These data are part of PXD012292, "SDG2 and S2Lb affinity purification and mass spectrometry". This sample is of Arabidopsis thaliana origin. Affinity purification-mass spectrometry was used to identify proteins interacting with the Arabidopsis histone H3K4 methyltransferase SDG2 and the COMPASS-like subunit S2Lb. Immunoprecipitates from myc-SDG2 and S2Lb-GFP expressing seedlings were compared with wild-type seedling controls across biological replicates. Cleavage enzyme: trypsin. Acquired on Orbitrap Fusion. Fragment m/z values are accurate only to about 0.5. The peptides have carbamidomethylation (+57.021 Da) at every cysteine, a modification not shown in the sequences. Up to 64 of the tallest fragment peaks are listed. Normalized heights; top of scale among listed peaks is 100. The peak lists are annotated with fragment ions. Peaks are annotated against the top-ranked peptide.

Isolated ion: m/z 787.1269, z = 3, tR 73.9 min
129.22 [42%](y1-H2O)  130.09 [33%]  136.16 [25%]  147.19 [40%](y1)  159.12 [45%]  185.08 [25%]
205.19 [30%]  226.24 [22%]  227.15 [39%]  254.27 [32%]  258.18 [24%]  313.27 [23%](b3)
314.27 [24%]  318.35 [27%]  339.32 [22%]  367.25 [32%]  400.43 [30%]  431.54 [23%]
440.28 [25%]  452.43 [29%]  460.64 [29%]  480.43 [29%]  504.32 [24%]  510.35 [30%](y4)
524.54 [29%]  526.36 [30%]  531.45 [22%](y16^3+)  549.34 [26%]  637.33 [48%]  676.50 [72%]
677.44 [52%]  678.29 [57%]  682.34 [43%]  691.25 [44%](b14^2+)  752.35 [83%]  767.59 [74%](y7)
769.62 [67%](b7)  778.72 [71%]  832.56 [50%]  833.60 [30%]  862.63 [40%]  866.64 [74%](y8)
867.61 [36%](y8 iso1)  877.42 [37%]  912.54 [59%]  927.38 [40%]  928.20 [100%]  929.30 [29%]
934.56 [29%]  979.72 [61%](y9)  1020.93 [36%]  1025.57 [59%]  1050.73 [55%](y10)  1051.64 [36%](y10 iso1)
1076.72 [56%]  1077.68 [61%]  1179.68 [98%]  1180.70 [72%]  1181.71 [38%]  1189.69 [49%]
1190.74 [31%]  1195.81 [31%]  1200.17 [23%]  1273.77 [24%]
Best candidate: QAIVDKNPVVSSAALVSGLHLLK
Confidence: 90%
Mods: none
Intensity explained: 23%
Backbone bonds with an ion: 8 of 22
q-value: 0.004
Protein's organism: Arabidopsis thaliana
Measured neutral mass: 2358.359 Da
Order not fixed by the main ion series: Q1-I3, V4-N7, P8-A13, S17-L19, H20-L22